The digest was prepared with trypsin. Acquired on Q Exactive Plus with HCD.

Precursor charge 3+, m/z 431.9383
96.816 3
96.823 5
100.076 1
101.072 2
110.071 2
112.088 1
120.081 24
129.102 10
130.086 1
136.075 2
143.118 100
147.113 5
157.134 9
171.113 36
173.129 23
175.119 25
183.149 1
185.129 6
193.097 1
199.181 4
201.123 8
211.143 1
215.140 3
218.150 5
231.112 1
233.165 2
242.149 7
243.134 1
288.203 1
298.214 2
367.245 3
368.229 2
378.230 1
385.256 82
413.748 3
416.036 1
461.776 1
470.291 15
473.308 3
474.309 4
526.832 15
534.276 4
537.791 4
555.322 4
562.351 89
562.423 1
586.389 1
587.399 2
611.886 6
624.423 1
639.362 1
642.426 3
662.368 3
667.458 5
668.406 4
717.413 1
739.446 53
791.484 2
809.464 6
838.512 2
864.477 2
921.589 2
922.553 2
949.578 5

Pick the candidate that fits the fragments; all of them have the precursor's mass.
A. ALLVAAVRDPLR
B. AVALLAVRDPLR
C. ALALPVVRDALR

AVALLAVRDPLR, candidate B.

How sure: confident, 99%
Assignments: Imm-R-NH3 = 112.09, a2+ = 143.12, AL-CO internal = 157.13, b2+ = 171.11, y1+ = 175.12, PL-CO internal = 183.15, AL internal = 185.13, PL internal = 211.14, b3+ = 242.15, y2+ = 288.20, ALL internal = 298.21, y3-H2O+ = 367.25, y3-NH3+ = 368.23, y6++ = 378.23, y3+ = 385.26, y7++ = 413.75, y8-NH3++ = 461.78, y8++ = 470.29, y9++ = 526.83, y10++ = 562.35, y11++ = 611.89, y5-NH3+ = 639.36, y7-NH3+ = 809.46, y8-NH3+ = 922.55